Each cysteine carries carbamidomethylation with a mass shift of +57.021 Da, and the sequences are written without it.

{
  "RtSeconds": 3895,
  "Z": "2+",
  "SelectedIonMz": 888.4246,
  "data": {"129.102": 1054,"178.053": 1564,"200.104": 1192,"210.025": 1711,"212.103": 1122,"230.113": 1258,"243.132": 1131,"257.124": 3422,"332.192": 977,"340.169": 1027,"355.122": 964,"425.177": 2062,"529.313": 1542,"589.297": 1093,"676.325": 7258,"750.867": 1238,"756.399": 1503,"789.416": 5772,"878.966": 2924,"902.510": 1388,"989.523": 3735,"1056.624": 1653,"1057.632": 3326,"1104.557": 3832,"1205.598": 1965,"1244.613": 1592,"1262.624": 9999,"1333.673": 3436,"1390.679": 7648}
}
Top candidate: EGAQGAGTDSLLSQENAK
Probability correct: 99%
Formula: C71H118N22O31 | Calculated monoisotopic mass: 1774.8333 Da | Mass error: +0.7 ppm | Share of listed intensity explained: 76% | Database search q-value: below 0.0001 | Source protein: Mechanosensitive channel MscK (PA5022, Q9HUE7) | Protein's organism: Pseudomonas aeruginosa | Residues whose order the peaks leave open: E1-Q4, Q14-E15, N16-K18
Fragment ions: 332.192 -> y3 | 589.297 -> y5 | 676.325 -> y6 | 789.416 -> y7 | 902.510 -> y8 | 989.523 -> y9 | 1104.557 -> y10 | 1205.598 -> y11 | 1262.624 -> y12 | 1333.673 -> y13 | 1390.679 -> y14 | 129.102 -> y1-H2O | 1244.613 -> y12-H2O | 750.867 -> y15-H2O(2+) | 425.177 -> b5-H2O | 230.113 -> a3 | 200.104 -> internal AQ | 257.124 -> internal GAQ

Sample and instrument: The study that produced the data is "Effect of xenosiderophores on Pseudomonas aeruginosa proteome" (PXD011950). This sample is of Pseudomonas aeruginosa PAO1 origin. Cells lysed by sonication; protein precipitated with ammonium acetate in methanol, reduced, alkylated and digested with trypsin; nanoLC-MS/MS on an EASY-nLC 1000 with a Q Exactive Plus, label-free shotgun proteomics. Sample conditions: strain: PAO1; material: cell lysate; medium: iron-starvation medium. Cleaved with trypsin.